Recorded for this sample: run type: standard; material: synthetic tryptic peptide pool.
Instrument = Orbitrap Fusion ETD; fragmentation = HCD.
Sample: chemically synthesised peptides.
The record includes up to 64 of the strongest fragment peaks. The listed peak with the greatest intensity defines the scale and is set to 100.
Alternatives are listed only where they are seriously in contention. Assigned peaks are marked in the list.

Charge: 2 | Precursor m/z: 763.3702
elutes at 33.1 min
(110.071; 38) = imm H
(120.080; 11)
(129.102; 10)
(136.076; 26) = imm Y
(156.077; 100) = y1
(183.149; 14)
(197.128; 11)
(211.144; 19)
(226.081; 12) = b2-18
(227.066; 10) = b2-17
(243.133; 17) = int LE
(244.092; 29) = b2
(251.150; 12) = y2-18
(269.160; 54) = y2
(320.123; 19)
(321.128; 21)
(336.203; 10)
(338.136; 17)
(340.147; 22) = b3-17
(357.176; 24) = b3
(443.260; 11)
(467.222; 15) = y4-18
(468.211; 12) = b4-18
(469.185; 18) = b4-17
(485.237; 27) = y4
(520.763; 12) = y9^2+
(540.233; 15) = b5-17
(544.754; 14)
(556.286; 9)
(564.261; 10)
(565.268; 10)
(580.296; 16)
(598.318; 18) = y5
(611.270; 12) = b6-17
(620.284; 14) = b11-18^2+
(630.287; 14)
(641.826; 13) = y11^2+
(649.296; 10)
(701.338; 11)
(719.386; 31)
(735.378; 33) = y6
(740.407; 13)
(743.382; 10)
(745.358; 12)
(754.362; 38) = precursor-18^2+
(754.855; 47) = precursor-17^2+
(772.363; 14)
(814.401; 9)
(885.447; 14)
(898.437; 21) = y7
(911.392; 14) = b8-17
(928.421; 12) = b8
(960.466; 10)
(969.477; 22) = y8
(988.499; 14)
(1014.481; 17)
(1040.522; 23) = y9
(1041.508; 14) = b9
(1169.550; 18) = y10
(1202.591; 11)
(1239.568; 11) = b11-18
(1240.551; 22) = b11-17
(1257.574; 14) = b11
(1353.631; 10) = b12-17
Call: QDLEAAYHITDIH - near certain, 99%
Chemical formula: C67H100N18O23; Precursor error: +3.3 ppm; Cleavages seen: 10 of 12; Measured neutral mass: 1524.726 Da